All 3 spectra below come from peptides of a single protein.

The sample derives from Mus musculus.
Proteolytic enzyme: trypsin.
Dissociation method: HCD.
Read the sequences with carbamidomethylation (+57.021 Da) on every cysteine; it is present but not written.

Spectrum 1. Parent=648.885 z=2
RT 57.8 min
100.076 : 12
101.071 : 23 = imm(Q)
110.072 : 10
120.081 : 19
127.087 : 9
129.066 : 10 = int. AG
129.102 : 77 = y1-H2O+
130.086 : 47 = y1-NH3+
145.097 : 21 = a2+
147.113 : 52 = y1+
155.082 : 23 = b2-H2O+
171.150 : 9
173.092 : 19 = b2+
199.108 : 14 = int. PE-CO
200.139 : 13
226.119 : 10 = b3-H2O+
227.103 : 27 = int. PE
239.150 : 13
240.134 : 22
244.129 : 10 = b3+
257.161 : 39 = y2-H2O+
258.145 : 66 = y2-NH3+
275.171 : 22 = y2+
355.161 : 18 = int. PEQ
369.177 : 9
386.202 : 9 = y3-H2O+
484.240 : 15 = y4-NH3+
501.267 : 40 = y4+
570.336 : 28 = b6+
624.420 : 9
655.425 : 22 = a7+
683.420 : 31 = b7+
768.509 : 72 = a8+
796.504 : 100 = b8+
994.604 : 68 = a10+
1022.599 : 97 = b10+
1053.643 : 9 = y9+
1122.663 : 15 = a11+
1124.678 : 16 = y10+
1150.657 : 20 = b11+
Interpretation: ATAGLRLLPEQK (high, 99%)

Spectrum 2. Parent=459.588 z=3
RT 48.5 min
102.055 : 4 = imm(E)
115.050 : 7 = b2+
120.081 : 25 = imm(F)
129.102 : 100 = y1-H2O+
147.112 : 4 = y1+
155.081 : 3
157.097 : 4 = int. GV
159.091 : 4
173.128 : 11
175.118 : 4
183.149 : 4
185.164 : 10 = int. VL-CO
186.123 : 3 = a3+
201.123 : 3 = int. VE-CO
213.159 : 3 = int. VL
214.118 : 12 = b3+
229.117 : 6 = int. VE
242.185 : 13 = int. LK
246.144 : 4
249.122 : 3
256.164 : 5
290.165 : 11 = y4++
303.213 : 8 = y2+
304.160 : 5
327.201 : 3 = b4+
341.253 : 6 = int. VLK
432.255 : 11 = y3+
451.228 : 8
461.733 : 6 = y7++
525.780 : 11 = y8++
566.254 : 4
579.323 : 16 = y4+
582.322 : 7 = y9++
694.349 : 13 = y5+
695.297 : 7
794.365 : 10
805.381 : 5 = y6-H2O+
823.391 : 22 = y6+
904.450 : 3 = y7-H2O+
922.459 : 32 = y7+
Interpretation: GGVLKVEDFERK (high, 99%)

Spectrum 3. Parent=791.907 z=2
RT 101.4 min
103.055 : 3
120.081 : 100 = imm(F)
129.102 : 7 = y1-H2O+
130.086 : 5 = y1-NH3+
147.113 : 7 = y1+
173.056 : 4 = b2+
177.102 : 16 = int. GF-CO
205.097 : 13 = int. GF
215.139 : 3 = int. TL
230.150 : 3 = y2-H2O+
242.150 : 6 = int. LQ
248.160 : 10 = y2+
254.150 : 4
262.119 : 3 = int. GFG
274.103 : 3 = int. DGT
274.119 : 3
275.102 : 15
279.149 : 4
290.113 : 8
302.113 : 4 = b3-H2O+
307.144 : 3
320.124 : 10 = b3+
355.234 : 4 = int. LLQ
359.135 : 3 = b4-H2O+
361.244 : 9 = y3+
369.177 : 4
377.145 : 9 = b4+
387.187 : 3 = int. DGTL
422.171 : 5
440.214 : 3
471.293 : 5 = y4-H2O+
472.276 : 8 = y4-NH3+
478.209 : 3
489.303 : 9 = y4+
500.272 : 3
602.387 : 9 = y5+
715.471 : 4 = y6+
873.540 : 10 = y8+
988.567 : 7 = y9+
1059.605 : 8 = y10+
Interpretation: DGFGFADGTLLQLTK (high, 99%)

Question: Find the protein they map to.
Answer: Ectonucleoside triphosphate diphosphohydrolase 5 (Entpd5, Q9WUZ9).

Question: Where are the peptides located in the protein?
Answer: ATAGLRLLPEQK (128-139), GGVLKVEDFERK (346-357), DGFGFADGTLLQLTK (388-402).

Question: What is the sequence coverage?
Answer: 39 out of 427 residues (9%).